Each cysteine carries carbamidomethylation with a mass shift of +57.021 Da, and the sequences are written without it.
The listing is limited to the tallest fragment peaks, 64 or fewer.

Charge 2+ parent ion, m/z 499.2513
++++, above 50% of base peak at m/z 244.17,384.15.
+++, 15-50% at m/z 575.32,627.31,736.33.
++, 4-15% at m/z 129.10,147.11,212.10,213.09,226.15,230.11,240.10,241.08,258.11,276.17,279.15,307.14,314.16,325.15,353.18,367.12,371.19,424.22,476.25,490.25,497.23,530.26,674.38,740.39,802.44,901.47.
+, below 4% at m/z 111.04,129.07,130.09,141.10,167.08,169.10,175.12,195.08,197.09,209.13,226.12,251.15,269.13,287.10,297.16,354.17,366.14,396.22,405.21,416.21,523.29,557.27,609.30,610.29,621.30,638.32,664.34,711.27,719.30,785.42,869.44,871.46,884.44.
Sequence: QELPNGDPK
Certainty: 99%
Modifications: none; Monoisotopic mass: 996.4876 Da; Mass error: +0.4 ppm; Intensity explained: 74%; Cleavages seen: 7 of 8; From protein: Protein naked cuticle homolog 2 (NKD2, Q969F2); Position in protein: 47-55; Species: Homo sapiens; Observed mass: 996.488 Da
Matched peaks: [(147.11, "y1"), (244.17, "y2"), (416.21, "y4"), (530.26, "y5"), (627.31, "y6"), (314.16, "y6²⁺"), (740.39, "y7"), (869.44, "y8"), (258.11, "b2"), (371.19, "b3"), (129.10, "y1-H2O"), (130.09, "y1-NH3"), (226.15, "y2-H2O"), (609.30, "y6-H2O"), (610.29, "y6-NH3"), (240.10, "b2-H2O"), (241.08, "b2-NH3"), (353.18, "b3-H2O"), (621.30, "b6-H2O"), (736.33, "b7-H2O"), (230.11, "a2"), (490.25, "precursor-H2O²⁺"), (212.10, "internal PN"), (213.09, "internal DP"), (269.13, "internal PNG"), (287.10, "internal NGD"), (384.15, "internal PNGD")]

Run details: The sample comes from Homo sapiens. Digestion was done with trypsin. Method used for fragmentation: HCD.